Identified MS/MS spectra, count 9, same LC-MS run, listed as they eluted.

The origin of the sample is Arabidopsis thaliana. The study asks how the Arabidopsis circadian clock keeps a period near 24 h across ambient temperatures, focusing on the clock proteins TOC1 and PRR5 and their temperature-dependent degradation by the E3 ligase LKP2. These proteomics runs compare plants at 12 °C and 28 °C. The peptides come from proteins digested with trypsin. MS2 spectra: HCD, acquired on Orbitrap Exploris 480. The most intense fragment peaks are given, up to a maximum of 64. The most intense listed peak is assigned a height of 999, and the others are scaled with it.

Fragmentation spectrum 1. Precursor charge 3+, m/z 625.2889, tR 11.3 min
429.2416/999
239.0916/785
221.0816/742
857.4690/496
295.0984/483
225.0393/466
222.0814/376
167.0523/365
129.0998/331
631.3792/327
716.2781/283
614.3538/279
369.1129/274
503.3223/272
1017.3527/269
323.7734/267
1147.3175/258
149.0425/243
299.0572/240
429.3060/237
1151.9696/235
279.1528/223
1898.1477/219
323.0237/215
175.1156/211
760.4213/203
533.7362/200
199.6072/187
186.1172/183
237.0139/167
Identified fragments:
y_1+: 175.1156
y_4+: 503.3223
y_5+: 631.3792
y_6+: 760.4213
y_7+: 857.4690
y_7++: 429.2416
b_8+: 716.2781
b_11+: 1017.3527
y_5-NH3+: 614.3538
First choice: DGEGGGKDGEDPEQSKLR
Assignment confidence: fairly high, 90%
Other candidates: none

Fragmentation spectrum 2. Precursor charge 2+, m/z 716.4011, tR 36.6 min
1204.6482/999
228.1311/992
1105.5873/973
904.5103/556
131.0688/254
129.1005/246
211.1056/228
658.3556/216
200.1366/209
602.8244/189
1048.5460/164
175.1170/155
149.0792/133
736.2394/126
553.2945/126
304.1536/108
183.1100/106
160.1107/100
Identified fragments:
y_1+: 175.1170
y_2+: 304.1536
y_7+: 904.5103
y_10+: 1105.5873
y_10++: 553.2945
y_11+: 1204.6482
y_11++: 602.8244
b_2+: 228.1311
b_2-NH3+: 211.1056
a_2+: 200.1366
First choice: VQVGGSPLYKVER
Assignment confidence: fairly high, 90%
Other candidates: none

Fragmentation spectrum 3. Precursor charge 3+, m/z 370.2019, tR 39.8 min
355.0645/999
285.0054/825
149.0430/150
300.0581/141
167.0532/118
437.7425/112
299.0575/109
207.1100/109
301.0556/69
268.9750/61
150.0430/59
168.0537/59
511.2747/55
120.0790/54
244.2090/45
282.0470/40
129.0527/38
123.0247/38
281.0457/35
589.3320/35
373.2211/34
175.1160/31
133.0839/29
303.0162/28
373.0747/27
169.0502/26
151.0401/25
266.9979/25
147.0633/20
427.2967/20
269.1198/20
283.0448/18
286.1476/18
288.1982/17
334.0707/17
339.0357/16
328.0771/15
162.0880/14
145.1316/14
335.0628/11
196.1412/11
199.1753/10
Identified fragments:
y_1+: 175.1160
y_2+: 288.1982
y_5+: 589.3320
y_6++: 373.2211
y_7++: 437.7425
y_8++: 511.2747
a_2+: 207.1100
F immonium: 120.0790
First choice: SFERPFGIR
Assignment confidence: fairly high, 90%
Other candidates: none

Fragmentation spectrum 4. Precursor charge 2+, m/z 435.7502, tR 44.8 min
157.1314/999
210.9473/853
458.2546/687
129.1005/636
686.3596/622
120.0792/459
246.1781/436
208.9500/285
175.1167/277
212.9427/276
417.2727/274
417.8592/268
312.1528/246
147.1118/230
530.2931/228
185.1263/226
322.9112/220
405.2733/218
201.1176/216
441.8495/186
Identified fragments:
y_1+: 147.1118
y_2+: 246.1781
y_4+: 458.2546
y_6+: 686.3596
b_2+: 185.1263
y_1-H2O+: 129.1005
a_2+: 157.1314
int. PDV: 312.1528
First choice: AIDLPDVK
Assignment confidence: high, 98%
Other candidates: none

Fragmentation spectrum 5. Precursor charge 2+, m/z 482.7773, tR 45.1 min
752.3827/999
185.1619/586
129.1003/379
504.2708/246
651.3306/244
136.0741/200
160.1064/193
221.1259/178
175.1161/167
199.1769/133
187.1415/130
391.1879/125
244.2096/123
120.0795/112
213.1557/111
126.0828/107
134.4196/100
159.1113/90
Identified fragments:
y_1+: 175.1161
y_3+: 391.1879
y_4+: 504.2708
y_5+: 651.3306
y_6+: 752.3827
b_2+: 213.1557
a_2+: 185.1619
F immonium: 120.0795
First choice: VITFISER
Assignment confidence: high, 99%
Other candidates: none

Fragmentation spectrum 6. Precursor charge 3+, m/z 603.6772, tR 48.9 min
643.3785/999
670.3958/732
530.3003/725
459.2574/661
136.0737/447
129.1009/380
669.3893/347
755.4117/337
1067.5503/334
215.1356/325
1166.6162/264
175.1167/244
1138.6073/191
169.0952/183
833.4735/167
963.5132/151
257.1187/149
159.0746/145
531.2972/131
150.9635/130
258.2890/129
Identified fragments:
y_1+: 175.1167
y_5+: 459.2574
y_6+: 530.3003
y_7+: 643.3785
b_7+: 755.4117
b_11+: 1067.5503
b_12+: 1166.6162
int. AS: 159.0746
int. PA: 169.0952
int. AGGA: 257.1187
First choice: VMLRPASPGTGVIAGGAVR
Assignment confidence: fairly high, 90%
Other candidates: none

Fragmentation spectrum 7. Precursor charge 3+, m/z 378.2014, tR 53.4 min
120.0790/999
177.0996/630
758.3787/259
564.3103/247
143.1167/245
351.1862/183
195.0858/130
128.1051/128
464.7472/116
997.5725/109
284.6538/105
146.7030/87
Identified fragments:
y_4+: 564.3103
y_5++: 351.1862
y_8++: 464.7472
a_2+: 177.0996
int. GH: 195.0858
F immonium: 120.0790
First choice: GFGLGHEFLR
Assignment confidence: fairly high, 90%
Other candidates: none

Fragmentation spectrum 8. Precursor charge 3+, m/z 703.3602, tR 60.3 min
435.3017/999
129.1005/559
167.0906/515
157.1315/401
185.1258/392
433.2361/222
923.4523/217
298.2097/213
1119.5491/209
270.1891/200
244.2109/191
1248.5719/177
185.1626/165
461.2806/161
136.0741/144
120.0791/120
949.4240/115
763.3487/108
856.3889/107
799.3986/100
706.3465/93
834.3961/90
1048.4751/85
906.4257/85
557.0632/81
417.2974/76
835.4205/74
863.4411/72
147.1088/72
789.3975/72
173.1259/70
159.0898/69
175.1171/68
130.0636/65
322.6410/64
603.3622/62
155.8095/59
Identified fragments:
y_1+: 147.1088
y_4+: 433.2361
y_6+: 706.3465
y_7+: 834.3961
y_8+: 949.4240
y_11+: 1248.5719
y_15++: 856.3889
b_2+: 185.1258
b_3+: 298.2097
y_1-H2O+: 129.1005
a_2+: 157.1315
Y immonium: 136.0741
First choice: ALIVGDYKEAVDQC[+57.0215]ITANK
Assignment confidence: fairly high, 90%
Other candidates: none

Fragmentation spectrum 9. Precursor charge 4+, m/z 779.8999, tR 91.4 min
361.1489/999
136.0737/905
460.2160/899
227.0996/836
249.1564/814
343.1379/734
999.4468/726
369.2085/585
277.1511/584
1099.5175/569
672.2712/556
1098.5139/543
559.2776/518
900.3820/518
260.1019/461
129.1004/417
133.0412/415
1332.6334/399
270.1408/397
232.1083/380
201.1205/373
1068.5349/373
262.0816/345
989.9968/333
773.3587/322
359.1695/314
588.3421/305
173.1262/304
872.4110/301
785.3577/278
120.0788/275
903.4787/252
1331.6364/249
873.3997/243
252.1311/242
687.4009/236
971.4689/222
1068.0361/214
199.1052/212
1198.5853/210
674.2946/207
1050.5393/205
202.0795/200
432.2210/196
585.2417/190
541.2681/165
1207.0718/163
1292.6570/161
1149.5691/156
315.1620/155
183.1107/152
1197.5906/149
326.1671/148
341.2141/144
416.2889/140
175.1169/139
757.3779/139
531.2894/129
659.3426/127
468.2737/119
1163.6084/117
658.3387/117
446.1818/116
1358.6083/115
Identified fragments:
y_1+: 175.1169
y_3+: 416.2889
y_5+: 588.3421
y_6+: 687.4009
y_8+: 903.4787
y_9+: 1050.5393
y_11+: 1292.6570
y_17++: 989.9968
y_19++: 1068.0361
y_20++: 1149.5691
b_2+: 277.1511
b_21-NH3++: 1207.0718
a_2+: 249.1564
int. ISN: 315.1620
F immonium: 120.0788
Y immonium: 136.0737
y_19++ iso1: 1068.5349
First choice: LYISNLDYGVSNEDIKELFSEVGDLKR
Assignment confidence: fairly high, 90%
Other candidates: none